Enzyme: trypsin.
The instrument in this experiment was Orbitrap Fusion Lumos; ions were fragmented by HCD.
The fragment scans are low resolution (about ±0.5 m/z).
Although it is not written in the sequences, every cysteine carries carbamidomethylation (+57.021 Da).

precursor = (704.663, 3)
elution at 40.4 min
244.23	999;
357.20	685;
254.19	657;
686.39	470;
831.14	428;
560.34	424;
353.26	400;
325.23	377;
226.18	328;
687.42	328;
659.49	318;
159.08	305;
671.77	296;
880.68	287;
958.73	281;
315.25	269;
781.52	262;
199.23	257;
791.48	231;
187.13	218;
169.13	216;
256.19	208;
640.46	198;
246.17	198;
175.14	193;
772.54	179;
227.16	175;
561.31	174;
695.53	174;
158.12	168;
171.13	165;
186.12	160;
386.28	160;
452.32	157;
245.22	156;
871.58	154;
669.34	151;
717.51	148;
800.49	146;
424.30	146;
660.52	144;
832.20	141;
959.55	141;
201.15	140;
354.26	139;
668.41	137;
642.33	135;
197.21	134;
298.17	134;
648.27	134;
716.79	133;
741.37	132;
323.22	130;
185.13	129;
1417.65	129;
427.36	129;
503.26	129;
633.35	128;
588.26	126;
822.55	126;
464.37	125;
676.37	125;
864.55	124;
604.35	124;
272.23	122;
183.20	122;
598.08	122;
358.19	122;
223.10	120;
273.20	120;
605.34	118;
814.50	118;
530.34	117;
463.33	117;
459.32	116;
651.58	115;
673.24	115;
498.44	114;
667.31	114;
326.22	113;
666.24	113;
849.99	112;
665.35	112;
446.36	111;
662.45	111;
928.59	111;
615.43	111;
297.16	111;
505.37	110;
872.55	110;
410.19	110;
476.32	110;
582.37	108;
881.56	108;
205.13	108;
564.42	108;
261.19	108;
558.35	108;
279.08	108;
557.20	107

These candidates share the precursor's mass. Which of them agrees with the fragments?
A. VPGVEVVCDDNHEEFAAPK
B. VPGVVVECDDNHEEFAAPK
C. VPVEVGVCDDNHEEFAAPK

B
Series b and y, matched ions: 14 for A, 17 for B and 11 for C.

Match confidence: 0.99
Peak labels: y2 = 244.23, y3 = 315.25, y3²⁺ = 158.12, y4 = 386.28, y7 = 791.48, y8 = 928.59, y14²⁺ = 831.14, y15²⁺ = 880.68, y17²⁺ = 958.73, b2 = 197.21, b3 = 254.19, b4 = 353.26, b5 = 452.32, y3-NH3 = 298.17, a2 = 169.13, a4 = 325.23, a5 = 424.30, a3 or y2-H2O = 226.18, y6 or b7-H2O = 662.45, y13²⁺ or b14-H2O²⁺ = 781.52, b4 isotope = 354.26